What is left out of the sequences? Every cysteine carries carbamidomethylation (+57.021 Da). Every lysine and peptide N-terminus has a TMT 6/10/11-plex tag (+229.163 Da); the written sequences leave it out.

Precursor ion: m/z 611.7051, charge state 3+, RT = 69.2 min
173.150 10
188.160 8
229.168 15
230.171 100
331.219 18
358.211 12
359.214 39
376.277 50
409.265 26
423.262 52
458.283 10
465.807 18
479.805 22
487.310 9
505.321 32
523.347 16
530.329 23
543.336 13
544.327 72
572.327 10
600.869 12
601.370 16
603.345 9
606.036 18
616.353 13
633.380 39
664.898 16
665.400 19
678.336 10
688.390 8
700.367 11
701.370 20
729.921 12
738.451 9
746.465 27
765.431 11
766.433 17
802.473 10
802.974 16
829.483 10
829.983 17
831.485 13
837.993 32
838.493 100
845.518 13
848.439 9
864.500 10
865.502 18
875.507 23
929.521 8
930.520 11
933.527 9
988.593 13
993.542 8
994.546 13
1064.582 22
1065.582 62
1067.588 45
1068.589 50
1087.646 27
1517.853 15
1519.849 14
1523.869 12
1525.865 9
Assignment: EKEIEIQEK
Match probability: 99%
Lower-ranked matches: none close
Molecular formula: C73[13C]12H144N15[15N]3O25 | Calculated monoisotopic mass: 1832.0864 Da | Intensity explained: 44% | Protein match: Band 7 protein (Dhaf_3314, B8G2I2) | Taxon: Desulfitobacterium hafniense | Neutral mass: 1832.093 Da
Peak annotations:
173.150 10 unassigned
188.160 8 unassigned
229.168 15 unassigned
230.171 100 tag ion
331.219 18 a_1
358.211 12 unassigned
359.214 39 b_1
376.277 50 y_1
409.265 26 unassigned
423.262 52 b_3^2
458.283 10 unassigned
465.807 18 unassigned
479.805 22 b_4^2
487.310 9 y_2-H2O
505.321 32 y_2
523.347 16 unassigned
530.329 23 unassigned
543.336 13 unassigned
544.327 72 b_5^2
572.327 10 unassigned
600.869 12 b_6^2
601.370 16 b_6^2 M+1
603.345 9 unassigned
606.036 18 parent-NH3^3
616.353 13 y_3-NH3
633.380 39 y_3
664.898 16 b_7^2
665.400 19 b_7^2 M+1
678.336 10 unassigned
688.390 8 unassigned
700.367 11 unassigned
701.370 20 unassigned
729.921 12 unassigned
738.451 9 unassigned
746.465 27 y_4
765.431 11 unassigned
766.433 17 unassigned
802.473 10 unassigned
802.974 16 unassigned
829.483 10 unassigned
829.983 17 unassigned
831.485 13 unassigned
837.993 32 unassigned
838.493 100 unassigned
845.518 13 b_3
848.439 9 unassigned
864.500 10 unassigned
865.502 18 unassigned
875.507 23 y_5
929.521 8 unassigned
930.520 11 unassigned
933.527 9 unassigned
988.593 13 y_6
993.542 8 unassigned
994.546 13 unassigned
1064.582 22 unassigned
1065.582 62 unassigned
1067.588 45 unassigned
1068.589 50 unassigned
1087.646 27 b_5
1517.853 15 unassigned
1519.849 14 unassigned
1523.869 12 unassigned
1525.865 9 unassigned

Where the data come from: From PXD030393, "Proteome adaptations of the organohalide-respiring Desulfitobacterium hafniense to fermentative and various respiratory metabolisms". The sample analysed here came from Desulfitobacterium hafniense DCB-2. Recorded for this sample: strain: DCB-2; material: cells; extract: OFF-Gel peptide fraction; fraction: 01. Cleaved with trypsin. Instrument: Orbitrap Fusion Lumos, HCD.